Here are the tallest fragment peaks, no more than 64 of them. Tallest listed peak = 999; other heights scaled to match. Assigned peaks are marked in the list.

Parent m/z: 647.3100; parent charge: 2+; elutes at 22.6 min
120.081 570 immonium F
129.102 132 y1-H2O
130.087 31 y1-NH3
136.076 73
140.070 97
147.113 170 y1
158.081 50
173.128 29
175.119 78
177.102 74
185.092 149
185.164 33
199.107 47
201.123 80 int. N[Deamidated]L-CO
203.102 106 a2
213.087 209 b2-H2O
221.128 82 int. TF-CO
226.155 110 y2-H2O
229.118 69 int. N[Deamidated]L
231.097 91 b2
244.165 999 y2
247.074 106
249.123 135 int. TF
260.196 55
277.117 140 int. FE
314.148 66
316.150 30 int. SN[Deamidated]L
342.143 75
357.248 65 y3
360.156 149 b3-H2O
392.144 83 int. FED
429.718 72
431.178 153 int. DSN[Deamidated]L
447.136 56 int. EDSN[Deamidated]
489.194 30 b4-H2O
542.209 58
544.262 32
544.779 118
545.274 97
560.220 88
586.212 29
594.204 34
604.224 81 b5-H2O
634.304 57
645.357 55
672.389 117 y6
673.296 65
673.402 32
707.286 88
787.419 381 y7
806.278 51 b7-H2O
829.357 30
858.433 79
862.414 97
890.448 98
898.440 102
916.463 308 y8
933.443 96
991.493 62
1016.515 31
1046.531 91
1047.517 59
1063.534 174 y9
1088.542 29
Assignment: ETFEDSN[Deamidated]LIPK, high
Mods: deamidation on N7
Mass error: -6.3 ppm
From protein: Asparagine synthetase [glutamine-hydrolyzing] (ASNS, P08243)
Position in protein: 450-460

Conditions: Sample: Homo sapiens. Sample details: run type: fraction series; strain: HEK293; material: cells; fraction: 04. Protease for the digest: trypsin. Dissociation method: HCD.